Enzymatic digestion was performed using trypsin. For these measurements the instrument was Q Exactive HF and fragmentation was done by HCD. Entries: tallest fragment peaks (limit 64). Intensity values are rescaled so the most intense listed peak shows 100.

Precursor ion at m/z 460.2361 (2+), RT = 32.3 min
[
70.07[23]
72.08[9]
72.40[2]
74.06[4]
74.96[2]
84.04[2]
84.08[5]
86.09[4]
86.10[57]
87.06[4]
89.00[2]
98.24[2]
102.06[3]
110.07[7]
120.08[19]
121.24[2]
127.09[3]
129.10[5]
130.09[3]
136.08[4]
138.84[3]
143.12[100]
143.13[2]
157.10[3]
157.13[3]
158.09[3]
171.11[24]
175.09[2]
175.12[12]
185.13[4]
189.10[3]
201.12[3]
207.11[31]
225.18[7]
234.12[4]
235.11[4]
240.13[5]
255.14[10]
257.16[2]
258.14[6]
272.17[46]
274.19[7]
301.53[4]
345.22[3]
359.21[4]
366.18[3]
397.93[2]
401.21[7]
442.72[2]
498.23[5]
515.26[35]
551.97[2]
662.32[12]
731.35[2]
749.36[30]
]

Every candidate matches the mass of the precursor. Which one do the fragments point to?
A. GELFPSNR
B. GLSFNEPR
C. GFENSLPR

Candidate B.

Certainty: 99%
Fragment matches: 70.07: imm. P, 84.04: imm. E-H2O, 86.10: imm. L/I, 87.06: imm. N, 102.06: imm. E, 120.08: imm. F, 143.12: a2, 158.09: y1-NH3, 171.11: b2, 175.12: y1, 201.12: internal LS, 207.11: internal SF-CO, 235.11: internal SF, 240.13: b3-H2O, 255.14: y2-NH3, 258.14: b3, 272.17: y2, 366.18: y6-H2O²⁺, 401.21: y3, 498.23: y4-NH3, 515.26: y4, 662.32: y5, 731.35: y6-H2O, 749.36: y6